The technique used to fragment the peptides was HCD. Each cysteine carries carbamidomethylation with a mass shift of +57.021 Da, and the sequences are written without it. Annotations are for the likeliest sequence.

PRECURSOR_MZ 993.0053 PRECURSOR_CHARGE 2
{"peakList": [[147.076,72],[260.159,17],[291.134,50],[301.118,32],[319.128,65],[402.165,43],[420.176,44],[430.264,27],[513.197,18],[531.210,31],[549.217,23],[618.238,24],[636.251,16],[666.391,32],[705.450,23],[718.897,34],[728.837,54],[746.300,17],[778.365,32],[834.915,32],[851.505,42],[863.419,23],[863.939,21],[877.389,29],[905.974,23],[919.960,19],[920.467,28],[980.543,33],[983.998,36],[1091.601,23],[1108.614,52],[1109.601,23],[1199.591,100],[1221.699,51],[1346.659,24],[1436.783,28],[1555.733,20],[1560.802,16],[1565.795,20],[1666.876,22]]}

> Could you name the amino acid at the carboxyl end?
Glutamine (Q).

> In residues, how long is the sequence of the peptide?
Length: 17 residues.

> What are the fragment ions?
ion	m/z
y1	147.076
y2	260.159
a2	291.134
b2-H2O	301.118
b2	319.128
b3-H2O	402.165
b3	420.176
y4	430.264
b4-H2O	531.210
b4	549.217
b5-H2O	618.238
b5	636.251
y6	666.391
y13++	718.897
b12++	728.837
b6-H2O	746.300
b13++	778.365
b14++	834.915
y8	851.505
b15++	863.419
b7	877.389
b16++	919.960
b16++ isotope	920.467
y9	980.543
precursor-H2O++	983.998
y10	1108.614
y11	1221.699
y13	1436.783
b13	1555.733
y15	1666.876

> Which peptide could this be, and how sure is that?
(ac)-EFTESQLQEGKHVIGLQ
Probability correct: 99%
Lower-ranked matches: n/a

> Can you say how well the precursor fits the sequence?
The expected m/z is 993.0024, making the error +3.0 ppm.

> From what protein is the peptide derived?
Transgelin (TAGLN, Q01995), residues 162 to 178.

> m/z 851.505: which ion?
The peak at m/z 851.505 is assigned to y8, which represents the last 8 residues (GKHVIGLQ), charge 1+.